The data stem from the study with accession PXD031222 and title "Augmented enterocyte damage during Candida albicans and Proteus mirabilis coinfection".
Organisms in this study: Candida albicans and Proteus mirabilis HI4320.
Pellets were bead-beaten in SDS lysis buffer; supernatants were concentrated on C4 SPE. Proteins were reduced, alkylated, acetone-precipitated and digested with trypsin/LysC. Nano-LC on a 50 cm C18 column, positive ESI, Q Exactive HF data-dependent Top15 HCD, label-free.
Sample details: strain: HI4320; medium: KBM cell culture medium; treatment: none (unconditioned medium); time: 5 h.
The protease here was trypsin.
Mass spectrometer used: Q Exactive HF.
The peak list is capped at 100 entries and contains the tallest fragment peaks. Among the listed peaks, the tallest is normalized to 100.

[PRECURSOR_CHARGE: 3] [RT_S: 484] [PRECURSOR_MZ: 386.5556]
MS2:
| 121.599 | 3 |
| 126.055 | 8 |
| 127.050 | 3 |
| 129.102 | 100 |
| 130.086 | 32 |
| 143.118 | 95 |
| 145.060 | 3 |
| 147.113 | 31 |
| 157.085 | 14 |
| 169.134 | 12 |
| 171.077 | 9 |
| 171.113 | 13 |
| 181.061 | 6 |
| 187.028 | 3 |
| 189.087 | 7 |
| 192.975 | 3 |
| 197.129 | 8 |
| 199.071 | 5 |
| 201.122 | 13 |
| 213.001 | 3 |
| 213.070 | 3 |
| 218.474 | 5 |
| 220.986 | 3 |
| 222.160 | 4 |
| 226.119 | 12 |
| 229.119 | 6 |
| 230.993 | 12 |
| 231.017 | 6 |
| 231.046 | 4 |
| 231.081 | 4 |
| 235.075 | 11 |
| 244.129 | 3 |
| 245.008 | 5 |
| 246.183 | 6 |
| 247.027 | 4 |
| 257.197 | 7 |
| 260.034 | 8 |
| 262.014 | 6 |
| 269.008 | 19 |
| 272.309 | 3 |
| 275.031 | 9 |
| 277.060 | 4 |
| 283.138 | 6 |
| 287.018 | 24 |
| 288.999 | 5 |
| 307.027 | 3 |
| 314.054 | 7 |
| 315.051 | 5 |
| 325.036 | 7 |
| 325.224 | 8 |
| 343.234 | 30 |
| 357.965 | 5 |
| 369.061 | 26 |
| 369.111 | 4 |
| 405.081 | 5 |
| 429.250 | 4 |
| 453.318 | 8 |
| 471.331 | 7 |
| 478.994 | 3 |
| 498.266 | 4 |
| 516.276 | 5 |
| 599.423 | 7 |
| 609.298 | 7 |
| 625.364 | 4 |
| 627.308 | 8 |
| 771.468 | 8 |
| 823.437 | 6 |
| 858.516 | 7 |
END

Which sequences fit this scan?
1) AVESGDKKPVK 99%

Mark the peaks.
129.102 → y1-H2O
130.086 → y1-NH3
143.118 → a2
147.113 → y1
171.113 → b2
246.183 → y2
325.224 → y3-H2O
343.234 → y3
453.318 → y4-H2O
471.331 → y4
599.423 → y5
771.468 → y7
858.516 → y8

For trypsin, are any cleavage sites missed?
1 in total, after K7.